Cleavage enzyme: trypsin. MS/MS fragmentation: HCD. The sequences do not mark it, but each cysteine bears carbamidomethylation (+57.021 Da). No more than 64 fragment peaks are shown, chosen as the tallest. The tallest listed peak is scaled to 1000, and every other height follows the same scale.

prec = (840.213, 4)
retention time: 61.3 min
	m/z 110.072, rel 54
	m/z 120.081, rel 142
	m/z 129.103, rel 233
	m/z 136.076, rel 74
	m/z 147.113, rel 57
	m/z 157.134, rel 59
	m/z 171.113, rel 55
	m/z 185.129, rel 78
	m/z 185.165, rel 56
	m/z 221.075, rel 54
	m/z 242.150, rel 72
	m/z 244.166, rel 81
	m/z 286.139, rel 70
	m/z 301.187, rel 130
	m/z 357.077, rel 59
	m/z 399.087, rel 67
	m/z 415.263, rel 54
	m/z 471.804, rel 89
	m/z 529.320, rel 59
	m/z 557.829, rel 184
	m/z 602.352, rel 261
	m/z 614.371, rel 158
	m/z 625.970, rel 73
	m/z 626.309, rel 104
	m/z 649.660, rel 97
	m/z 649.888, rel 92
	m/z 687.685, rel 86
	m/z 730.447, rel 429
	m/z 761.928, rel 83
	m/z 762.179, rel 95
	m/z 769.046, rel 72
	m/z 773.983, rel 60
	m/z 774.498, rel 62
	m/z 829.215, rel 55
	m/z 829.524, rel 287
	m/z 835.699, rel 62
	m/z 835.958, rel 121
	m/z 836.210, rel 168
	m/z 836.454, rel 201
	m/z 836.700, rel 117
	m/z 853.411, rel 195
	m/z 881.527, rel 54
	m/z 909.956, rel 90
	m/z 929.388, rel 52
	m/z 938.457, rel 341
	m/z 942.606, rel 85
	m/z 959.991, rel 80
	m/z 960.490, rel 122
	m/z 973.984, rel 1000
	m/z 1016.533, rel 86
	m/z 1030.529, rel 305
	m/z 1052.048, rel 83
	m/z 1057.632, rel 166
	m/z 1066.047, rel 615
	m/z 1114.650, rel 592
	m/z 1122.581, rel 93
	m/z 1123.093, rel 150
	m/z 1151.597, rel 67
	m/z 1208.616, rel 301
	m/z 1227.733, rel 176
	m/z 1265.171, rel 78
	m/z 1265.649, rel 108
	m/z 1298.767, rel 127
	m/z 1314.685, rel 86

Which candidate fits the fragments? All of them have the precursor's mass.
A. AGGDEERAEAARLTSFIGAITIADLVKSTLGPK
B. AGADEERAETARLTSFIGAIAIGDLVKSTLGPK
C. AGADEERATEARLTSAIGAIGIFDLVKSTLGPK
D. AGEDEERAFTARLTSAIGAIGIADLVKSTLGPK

Select B (AGADEERAETARLTSFIGAIAIGDLVKSTLGPK). Matches among the b and y ions: 14 for A, 28 for B, 14 for C and 23 for D.

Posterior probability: 0.99
Fragment ions: b19(2+) = 973.984, b21(2+) = 1066.047, y11 = 1114.650, y7 = 730.447, b18(2+) = 938.457, b20(2+) = 1030.529, b24(2+) = 1208.616, y8 = 829.524, y6 = 602.352, y1-H2O = 129.103, parent-NH3(4+) 13C2 = 836.454, b16(2+) = 853.411, y11(2+) = 557.829, y12 = 1227.733, parent-NH3(4+) 13C = 836.210, y10 = 1057.632, y12(2+) = 614.371, b22(2+) 13C = 1123.093, immonium F = 120.081, y3 = 301.187, y13 = 1298.767, parent-NH3(4+) = 835.958, parent-NH3(4+) 13C3 = 836.700, b19(3+) = 649.660, b22(2+) = 1122.581, y13(2+) = 649.888, b17(2+) = 909.956, y9(2+) = 471.804, b26(2+) = 1314.685, y9 = 942.606, y2 = 244.166, int. AI = 185.129, int. IGA = 242.150, int. IGD = 286.139, parent-H2O(4+) = 835.699, int. AI-CO = 157.134, y10(2+) = 529.320, y1 = 147.113, int. IG = 171.113, y8(2+) = 415.263, b9 = 929.388